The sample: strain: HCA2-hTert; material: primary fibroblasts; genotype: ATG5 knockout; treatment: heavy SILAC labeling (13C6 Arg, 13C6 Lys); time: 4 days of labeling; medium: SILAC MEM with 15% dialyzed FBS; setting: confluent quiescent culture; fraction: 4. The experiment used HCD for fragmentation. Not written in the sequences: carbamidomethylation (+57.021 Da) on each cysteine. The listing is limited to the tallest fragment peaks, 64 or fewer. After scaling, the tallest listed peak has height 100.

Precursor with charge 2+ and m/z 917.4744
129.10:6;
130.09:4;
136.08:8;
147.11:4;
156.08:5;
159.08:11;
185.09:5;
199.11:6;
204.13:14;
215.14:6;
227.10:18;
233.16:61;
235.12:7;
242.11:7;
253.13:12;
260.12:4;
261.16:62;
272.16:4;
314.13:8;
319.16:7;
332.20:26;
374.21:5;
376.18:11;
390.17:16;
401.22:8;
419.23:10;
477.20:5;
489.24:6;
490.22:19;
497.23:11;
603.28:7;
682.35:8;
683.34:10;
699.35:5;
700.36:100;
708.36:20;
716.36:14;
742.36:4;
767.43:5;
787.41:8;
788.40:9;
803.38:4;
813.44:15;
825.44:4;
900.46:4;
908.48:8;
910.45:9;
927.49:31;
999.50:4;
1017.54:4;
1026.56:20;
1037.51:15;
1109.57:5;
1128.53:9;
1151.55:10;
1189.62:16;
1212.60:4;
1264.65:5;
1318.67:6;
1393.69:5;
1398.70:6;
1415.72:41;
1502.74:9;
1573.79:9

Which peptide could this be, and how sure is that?
FLASPEYVNLPINGN(+0.98)GK - 99%

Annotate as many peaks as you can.
mz,ion
700.36,y7
261.16,b2
233.16,a2
1415.72,y13
927.49,y9
332.20,b3
1026.56,y10
708.36,y13++
490.22,y5
227.10,PE internal
390.17,PEY internal
1189.62,y11
813.44,y8
716.36,PEYVNL internal
204.13,y2
376.18,y4
497.23,PINGN(+0.98) internal
159.08,AS internal
419.23,b4
683.34,y7-NH3
1502.74,y14
1573.79,y15
136.08,imm(Y)
401.22,b4-H2O
314.13,SPE internal
319.16,y3
603.28,PEYVN internal
489.24,PEYV internal
129.10,y1-H2O
199.11,PE-CO internal
1398.70,y13-NH3
1318.67,y12
185.09,SP internal
477.20,SPEY internal
147.11,y1
130.09,y1-NH3
272.16,LAS internal

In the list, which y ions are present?
y1, y2, y3, y4, y5, y7, y8, y9, y10, y11, y12, y13, y14 and y15.